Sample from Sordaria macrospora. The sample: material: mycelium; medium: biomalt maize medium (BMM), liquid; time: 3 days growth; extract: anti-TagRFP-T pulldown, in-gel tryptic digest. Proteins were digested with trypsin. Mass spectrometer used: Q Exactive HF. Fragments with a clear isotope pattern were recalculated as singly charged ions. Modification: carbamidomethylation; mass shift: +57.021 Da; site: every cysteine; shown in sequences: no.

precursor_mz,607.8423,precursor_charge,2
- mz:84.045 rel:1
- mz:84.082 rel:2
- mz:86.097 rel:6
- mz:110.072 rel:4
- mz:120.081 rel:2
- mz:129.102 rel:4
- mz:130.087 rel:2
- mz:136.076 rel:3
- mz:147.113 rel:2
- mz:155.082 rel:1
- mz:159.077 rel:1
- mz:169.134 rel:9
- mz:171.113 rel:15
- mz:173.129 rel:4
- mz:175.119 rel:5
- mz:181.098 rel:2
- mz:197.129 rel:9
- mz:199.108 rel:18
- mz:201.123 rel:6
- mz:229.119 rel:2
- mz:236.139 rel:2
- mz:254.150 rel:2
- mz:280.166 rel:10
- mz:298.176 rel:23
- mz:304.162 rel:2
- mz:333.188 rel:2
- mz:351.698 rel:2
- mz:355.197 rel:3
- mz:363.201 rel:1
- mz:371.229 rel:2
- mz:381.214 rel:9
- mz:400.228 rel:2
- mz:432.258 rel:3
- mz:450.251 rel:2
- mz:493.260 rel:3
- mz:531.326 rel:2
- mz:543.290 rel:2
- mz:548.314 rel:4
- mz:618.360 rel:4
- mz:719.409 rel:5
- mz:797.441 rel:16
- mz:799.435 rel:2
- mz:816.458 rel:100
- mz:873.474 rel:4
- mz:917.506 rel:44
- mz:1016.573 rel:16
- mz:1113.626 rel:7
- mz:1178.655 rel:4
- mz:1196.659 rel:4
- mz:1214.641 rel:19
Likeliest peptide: TPVTPTSVVASR, confident
PTMs: none
Molecular formula: C52H91N15O18
Calculated mass: 1213.6667 Da
Mass error: +2.8 ppm
Bonds covered: 10 of 11
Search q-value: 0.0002
Protein match: Tricalbin (SMACR_02980, A0A8S8ZX74)
Location: 907-918
Protein's organism: Sordaria macrospora
Precursor neutral mass: 1213.670 Da
Residues the ladder does not order: A10-S11
Annotation: 175.119 (y1), 333.188 (y3), 432.258 (y4), 531.326 (y5), 618.360 (y6), 719.409 (y7), 816.458 (y8), 917.506 (y9), 1016.573 (y10), 1113.626 (y11), 199.108 (b2), 298.176 (b3), 799.435 (y8-NH3), 450.251 (y9-H2O++), 548.314 (y11-H2O++), 181.098 (b2-H2O), 280.166 (b3-H2O), 381.214 (b4-H2O), 171.113 (a2), 159.077 (int. AS), 169.134 (int. PV-CO), 173.129 (int. VT-CO), 197.129 (int. PV), 201.123 (int. VT)